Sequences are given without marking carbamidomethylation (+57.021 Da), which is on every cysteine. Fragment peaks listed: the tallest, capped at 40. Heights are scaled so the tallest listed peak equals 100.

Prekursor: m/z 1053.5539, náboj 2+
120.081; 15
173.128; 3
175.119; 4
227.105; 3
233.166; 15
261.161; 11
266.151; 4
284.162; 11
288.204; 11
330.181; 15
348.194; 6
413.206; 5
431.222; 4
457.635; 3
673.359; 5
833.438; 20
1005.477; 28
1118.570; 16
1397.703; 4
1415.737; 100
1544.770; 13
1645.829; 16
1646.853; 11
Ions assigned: imm F at 120.081 | y1 at 175.119 | int(EP) at 227.105 | a2 at 233.166 | b2 at 261.161 | y2 at 288.204 | b3-18 at 330.181 | b3 at 348.194 | b6-18 at 673.359 | y7 at 833.438 | y9 at 1005.477 | y10 at 1118.570 | y13 at 1415.737 | y14 at 1544.770 | y15 at 1645.829
Candidates:
* FLSLTEPSLLGDSSELEIR, probability 0.99
Calculated mass: 2105.0892 Da | Matched intensity: 86% | Bond coverage: 10 of 18 | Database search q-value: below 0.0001 | Source protein: DNA-directed RNA polymerase (A0A3Q7H7Q7) | Residues: 167-185 | Organism: Solanum lycopersicum | Neutral mass: 2105.093 Da | Order not fixed by the main ion series: F1-L2, P7-L9, G11-D12, S13-E17

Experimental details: Sample origin: Solanum lycopersicum. Conditions of this sample: strain: Micro-Tom; material: stamens from 10 mm floral buds. Enzyme: trypsin. Measurements were performed with Q Exactive as the instrument.